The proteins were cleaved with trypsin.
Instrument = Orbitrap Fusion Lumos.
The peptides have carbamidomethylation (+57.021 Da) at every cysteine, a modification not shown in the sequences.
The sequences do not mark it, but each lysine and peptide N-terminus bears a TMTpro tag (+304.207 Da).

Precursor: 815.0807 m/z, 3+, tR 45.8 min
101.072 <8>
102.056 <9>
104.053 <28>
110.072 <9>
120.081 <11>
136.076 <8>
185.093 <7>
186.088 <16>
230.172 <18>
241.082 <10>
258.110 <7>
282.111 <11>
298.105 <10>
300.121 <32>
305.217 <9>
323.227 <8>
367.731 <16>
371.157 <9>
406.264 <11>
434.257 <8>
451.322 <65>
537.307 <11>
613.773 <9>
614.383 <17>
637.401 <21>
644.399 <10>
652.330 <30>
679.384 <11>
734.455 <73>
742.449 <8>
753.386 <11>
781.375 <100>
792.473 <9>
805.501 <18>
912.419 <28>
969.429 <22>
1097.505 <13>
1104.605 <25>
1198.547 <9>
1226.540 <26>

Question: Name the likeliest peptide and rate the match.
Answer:
  TMDEMGQEIPSDAPWK (0.99)

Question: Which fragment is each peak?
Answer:
mz,ion
781.375,b4+
734.455,y3+
451.322,y1+
300.121,int(PSD)
652.330,b3+
912.419,b5+
104.053,M immonium
1226.540,b8+
1104.605,y7+
637.401,y2+
186.088,int(GQ)
367.731,y3++
1097.505,b7+
282.111,int(PSD-H2O)
537.307,b2+
406.264,b1+
371.157,int(PSDA)
102.056,E immonium
1198.547,a8+
305.217,whole tag
101.072,Q immonium
185.093,int(PS)
258.110,int(QE)

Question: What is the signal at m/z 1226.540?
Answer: The identity of the m/z 1226.540 peak is b8+: the first 8 residues (TMDEMGQE), charge 1+.

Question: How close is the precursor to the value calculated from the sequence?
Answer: Theoretical m/z 815.0758; mass error +6.0 ppm.